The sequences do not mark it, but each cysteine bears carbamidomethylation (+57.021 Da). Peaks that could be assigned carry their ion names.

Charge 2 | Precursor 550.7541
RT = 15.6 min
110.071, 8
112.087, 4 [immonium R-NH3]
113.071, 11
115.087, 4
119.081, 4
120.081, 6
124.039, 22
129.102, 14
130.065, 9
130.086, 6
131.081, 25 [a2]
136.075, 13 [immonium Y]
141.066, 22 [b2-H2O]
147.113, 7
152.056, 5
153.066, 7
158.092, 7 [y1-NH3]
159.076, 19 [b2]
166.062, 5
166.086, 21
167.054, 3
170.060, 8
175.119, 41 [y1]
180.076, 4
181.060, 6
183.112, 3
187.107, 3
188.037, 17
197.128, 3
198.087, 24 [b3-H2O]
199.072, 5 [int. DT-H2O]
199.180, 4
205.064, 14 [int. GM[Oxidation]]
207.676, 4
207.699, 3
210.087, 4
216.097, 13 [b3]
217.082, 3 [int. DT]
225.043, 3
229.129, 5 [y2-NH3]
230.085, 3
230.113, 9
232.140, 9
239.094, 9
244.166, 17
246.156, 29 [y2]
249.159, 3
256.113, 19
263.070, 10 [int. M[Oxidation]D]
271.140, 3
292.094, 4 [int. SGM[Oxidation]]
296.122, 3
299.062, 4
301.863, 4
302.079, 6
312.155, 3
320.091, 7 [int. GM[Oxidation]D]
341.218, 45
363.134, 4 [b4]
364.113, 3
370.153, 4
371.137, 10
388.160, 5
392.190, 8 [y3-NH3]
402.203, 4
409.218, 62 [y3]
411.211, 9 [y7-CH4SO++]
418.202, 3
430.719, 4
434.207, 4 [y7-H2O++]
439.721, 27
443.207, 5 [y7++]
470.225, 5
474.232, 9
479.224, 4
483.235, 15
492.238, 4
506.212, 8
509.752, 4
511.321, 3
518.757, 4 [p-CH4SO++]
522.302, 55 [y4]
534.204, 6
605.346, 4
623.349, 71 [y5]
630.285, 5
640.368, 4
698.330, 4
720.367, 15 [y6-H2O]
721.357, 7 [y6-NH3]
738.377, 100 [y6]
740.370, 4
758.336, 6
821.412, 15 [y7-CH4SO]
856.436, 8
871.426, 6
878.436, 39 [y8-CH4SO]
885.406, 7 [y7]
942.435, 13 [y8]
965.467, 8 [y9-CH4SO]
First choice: ASGM[Oxidation]DTLYAR
Confidence: 0.99
Modified residues: oxidation on M4
Molecular formula: C45H73N13O17S
Calculated mass: 1099.4968 Da
Intensity explained: 58%
Bond coverage: 8 of 9
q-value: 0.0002
Measured neutral mass: 1099.494 Da

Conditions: Enzymatic digestion was performed using trypsin. The instrument was Q Exactive, and the fragmentation method was HCD.